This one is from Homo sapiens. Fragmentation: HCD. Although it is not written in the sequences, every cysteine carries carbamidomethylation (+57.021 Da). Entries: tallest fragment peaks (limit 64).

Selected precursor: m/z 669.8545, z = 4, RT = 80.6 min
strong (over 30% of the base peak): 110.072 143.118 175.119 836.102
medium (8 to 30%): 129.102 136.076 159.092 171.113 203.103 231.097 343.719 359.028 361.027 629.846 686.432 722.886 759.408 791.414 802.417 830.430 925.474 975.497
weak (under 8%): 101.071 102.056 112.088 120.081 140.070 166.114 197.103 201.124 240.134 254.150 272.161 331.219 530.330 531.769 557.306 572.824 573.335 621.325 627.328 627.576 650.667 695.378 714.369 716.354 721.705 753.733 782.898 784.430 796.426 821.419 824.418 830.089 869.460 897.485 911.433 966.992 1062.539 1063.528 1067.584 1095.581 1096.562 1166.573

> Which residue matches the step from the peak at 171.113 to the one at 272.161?
Subtraction gives 101.048, which matches the residue mass of threonine (T) (101.048).

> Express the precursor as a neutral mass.
Taking the proton mass 1.00728 off the m/z and then multiplying by 4 gives 2675.389 Da.

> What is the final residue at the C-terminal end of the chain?
The residue is arginine (R).

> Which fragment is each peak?
175.12 y1+, 331.22 y2+, 166.11 y2++, 686.43 y5+, 343.72 y5++, 572.82 y9++, 629.85 y10++, 722.89 y11++, 791.41 y12++, 975.50 y16++, 650.67 y16+++, 721.71 y18+++, 759.41 y19+++, 802.42 y20+++, 836.10 y21+++, 627.33 y21++++, 171.11 b2+, 272.16 b3+, 1095.58 b11+, 784.43 y6-NH3+, 621.33 y10-NH3++, 714.37 y11-NH3++, 782.90 y12-NH3++, 966.99 y16-NH3++, 254.15 b3-H2O+, 143.12 a2+, 1067.58 a11+, 201.12 int. VT, 203.10 int. TE-CO, 231.10 int. TE, 240.13 int. PAA, 101.07 imm. Q, 102.06 imm. E, 110.07 imm. H, 112.09 imm. R-NH3, 159.09 imm. W, 627.58 y21++++ isotope

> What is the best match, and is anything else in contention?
{"AVTELGRPAAEHWNSQKDLLERR": "almost certain, 99%"}